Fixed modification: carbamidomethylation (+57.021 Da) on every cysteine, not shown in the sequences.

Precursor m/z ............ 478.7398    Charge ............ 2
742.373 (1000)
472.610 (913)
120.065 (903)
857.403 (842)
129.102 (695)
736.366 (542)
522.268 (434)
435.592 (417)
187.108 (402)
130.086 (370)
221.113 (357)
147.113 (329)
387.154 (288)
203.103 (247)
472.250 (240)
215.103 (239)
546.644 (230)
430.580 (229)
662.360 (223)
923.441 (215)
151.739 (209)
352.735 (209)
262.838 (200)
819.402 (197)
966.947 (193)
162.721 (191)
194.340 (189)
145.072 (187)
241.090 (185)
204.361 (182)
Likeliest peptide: VDTRYTTT (secure)
Mods: none | Chemical formula: C40H65N11O16 | Theoretical neutral mass: 955.4611 Da | Precursor mass error: +4.1 ppm | Intensity explained: 49% | Backbone bonds with an ion: 5 of 7 | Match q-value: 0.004 | Precursor neutral mass: 955.465 Da | Specificity: one end was not made by the enzyme | Residues whose order the peaks leave open: T3-R4, Y5-T6
Identified fragments:
y1 120.07
a2 187.11
y2-H2O 203.10
b2 215.10
y2 221.11
b4 472.25
internal TRYT 522.27
b6 736.37
y6 742.37
b7-H2O 819.40
y7 857.40

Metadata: Cleaved with trypsin. How were the spectra acquired? On Orbitrap Exploris 480, using HCD.